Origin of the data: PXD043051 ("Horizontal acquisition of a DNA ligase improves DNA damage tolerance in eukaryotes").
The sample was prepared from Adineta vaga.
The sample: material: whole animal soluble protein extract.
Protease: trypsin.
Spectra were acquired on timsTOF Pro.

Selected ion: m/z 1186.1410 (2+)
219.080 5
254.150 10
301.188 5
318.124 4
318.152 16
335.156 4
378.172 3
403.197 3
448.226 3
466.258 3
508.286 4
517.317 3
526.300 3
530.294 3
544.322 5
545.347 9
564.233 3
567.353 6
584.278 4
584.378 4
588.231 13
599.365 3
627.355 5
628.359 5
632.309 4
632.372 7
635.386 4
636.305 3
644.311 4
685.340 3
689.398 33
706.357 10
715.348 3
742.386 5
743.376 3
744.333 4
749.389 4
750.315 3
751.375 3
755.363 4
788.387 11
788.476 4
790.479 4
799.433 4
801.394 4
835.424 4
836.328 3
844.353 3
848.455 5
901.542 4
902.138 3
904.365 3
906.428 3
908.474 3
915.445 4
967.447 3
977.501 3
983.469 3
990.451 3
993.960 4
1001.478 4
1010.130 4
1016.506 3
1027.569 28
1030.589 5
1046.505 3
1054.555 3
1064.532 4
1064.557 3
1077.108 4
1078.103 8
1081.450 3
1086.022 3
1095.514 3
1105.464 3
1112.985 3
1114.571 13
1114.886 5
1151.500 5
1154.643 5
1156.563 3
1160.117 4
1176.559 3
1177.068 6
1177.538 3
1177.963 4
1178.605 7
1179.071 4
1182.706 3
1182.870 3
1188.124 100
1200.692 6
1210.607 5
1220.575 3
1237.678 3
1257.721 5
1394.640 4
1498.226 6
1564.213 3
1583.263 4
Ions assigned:
545.347,y5
632.372,y6
689.398,y7
788.476,y8
901.542,y9
1030.589,y10
1200.692,y12
1257.721,y13
1027.569,y20²⁺
1077.108,y21²⁺
219.080,b2
318.152,b3
627.355,b6
742.386,b7
1001.478,b9
1114.571,b10
1182.706,y12-H2O
254.150,b3-CH4SO
983.469,b9-H2O
1210.607,b12-H2O
Interpretation: M[Oxidation]AVPIVDC[Carbamidomethyl]VLGGIELVGSIVGTR [75%]; MSVPIVDC[Carbamidomethyl]VLGGIELVGSIVGTR [15%]
More than one peptide fits the precursor and some of the fragments.
Probable co-eluting peptide: DFPYLLVEESIIYDEQLQR [z=2] - y4 544.322, b5 636.305, b6 749.389, y6 788.387, b7 848.455, b8 977.501